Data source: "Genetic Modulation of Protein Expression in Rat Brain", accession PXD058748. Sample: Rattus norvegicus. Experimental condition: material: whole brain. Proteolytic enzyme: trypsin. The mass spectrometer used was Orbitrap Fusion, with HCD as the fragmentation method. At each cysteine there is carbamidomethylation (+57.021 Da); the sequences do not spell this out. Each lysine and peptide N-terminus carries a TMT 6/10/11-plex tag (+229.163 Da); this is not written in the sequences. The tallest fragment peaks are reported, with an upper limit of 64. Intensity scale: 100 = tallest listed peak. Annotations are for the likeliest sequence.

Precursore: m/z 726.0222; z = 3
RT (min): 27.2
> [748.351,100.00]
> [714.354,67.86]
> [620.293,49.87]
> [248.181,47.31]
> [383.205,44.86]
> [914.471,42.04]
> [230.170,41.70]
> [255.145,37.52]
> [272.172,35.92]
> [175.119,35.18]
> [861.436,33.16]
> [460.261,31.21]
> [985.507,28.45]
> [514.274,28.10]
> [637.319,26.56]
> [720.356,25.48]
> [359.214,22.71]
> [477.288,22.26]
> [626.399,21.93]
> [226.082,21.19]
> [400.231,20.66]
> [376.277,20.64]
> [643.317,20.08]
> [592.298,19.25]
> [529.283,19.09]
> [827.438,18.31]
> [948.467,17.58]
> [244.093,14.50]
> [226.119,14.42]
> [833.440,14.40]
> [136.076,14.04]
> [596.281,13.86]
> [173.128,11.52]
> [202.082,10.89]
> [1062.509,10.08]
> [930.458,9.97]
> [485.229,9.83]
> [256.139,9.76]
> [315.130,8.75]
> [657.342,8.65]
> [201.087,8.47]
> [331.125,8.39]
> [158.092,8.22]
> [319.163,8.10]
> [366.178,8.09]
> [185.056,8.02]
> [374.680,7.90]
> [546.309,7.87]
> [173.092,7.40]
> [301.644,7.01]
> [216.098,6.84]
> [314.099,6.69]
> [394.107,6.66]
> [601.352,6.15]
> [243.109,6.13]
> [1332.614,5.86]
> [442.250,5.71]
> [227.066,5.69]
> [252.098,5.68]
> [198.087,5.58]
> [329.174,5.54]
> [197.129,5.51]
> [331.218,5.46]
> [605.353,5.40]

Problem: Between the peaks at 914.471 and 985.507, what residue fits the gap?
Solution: gap=71.036; residue=alanine (A); residue mass=71.037

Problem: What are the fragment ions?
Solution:
m/z 158.09: y1-17
m/z 173.09: int EA-28
m/z 175.12: y1
m/z 201.09: int EA
m/z 202.08: int SN
m/z 216.10: int NE-28
m/z 226.08: int NE-18
m/z 226.12: int QP
m/z 230.17: tag ion
m/z 243.11: int NQ
m/z 244.09: int NE
m/z 255.15: y2-17
m/z 272.17: y2
m/z 315.13: int NEA
m/z 331.13: int SNE
m/z 331.22: a1
m/z 359.21: b1
m/z 383.21: y3-17
m/z 400.23: y3
m/z 442.25: b2-18
m/z 460.26: b2
m/z 514.27: y4
m/z 592.30: a3
m/z 620.29: b3
m/z 643.32: y5
m/z 714.35: y6
m/z 720.36: a4
m/z 748.35: b4
m/z 827.44: y7
m/z 833.44: a5
m/z 861.44: b5
m/z 914.47: y8
m/z 930.46: b6-18
m/z 948.47: b6
m/z 985.51: y9
m/z 1062.51: b7

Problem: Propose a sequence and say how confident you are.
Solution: ETCQLSNEASIAENQPR [0.99]